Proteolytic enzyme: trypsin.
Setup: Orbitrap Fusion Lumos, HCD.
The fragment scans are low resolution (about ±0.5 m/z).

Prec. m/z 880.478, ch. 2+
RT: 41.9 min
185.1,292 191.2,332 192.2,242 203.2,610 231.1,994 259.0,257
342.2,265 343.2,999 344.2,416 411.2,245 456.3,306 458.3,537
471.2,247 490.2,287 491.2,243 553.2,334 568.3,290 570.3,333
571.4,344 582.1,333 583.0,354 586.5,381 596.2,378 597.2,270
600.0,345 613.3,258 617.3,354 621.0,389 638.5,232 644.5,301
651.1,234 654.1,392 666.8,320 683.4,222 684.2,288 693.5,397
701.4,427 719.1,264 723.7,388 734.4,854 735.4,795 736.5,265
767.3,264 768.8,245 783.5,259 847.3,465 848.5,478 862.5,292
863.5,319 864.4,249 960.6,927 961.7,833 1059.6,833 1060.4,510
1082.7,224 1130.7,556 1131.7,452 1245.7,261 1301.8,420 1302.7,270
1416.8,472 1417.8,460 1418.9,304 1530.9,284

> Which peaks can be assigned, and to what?
y3+ (343.2), y4+ (458.3), y5+ (571.4), y6+ (734.4), y8+ (960.6), y9+ (1059.6), y10+ (1130.7), y12+ (1301.8), y13+ (1416.8), b2+ (231.1), b7+ (701.4), b12+ (1302.7), b6-NH3+ (613.3), b7-H2O+ (683.4), b7-NH3+ (684.2), a2+ (203.2), y9+ M+1 (1060.4), y10+ M+1 (1131.7)

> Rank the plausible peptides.
TELDGNAVLIYLDPVK
Probability: 99%
Other contenders: none

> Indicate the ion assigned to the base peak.
m/z 343.2 is assigned as y3+, that is, the last 3 residues (PVK), charge 1+.